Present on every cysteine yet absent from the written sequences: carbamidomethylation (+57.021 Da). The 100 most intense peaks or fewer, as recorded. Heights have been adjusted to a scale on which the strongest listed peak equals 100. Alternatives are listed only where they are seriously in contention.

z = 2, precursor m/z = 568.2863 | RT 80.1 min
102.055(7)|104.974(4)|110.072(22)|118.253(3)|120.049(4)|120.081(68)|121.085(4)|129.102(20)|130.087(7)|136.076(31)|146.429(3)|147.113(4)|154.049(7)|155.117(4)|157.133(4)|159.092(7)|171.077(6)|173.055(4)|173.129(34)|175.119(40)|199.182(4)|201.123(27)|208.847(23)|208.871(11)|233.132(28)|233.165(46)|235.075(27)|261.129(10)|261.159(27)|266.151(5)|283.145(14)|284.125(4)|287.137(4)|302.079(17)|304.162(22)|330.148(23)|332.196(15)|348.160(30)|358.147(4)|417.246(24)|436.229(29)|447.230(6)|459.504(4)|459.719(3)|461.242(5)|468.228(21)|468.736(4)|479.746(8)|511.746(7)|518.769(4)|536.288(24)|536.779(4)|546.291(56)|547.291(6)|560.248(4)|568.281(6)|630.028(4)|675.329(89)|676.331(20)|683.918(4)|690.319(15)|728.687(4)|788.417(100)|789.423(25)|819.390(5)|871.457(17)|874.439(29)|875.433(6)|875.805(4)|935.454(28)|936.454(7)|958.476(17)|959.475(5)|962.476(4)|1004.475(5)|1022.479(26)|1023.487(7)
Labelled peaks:
788.417: y6
675.329: y5
546.291: y4
175.119: y1
173.129: a2
348.160: b3
436.229: y7-CH4SO^2+
233.132: internal M[Oxidation]L-CO
935.454: y7
235.075: internal SM[Oxidation]
201.123: b2
1022.479: y8
789.423: y6 13C
417.246: y3
536.288: p-CH4SO^2+
330.148: b3-H2O
304.162: y2
468.228: y7^2+
676.331: y5 13C
871.457: y7-CH4SO
261.129: internal M[Oxidation]L
479.746: y8-CH4SO^2+
102.055: immonium E
511.746: y8^2+
936.454: y7 13C
1023.487: y8 13C
547.291: y4 13C
461.242: b4
1004.475: y8-H2O
287.137: y2-NH3
459.719: y7-NH3^2+
Call: LSM[Oxidation]LEEIER, 99%
Calculated mass: 1134.5591 Da
Mass error: -0.9 ppm
Intensity explained: 60%
Order not fixed by the main ion series: none

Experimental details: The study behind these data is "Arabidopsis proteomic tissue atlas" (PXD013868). This one is from Arabidopsis thaliana. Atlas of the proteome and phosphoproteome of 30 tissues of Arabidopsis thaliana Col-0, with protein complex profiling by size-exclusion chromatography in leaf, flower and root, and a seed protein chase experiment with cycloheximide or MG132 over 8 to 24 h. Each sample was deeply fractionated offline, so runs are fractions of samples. Recorded for this sample: strain: Columbia-0; genotype: wild type. The enzyme used for digestion was trypsin. Data were collected with HCD fragmentation on Q Exactive HF.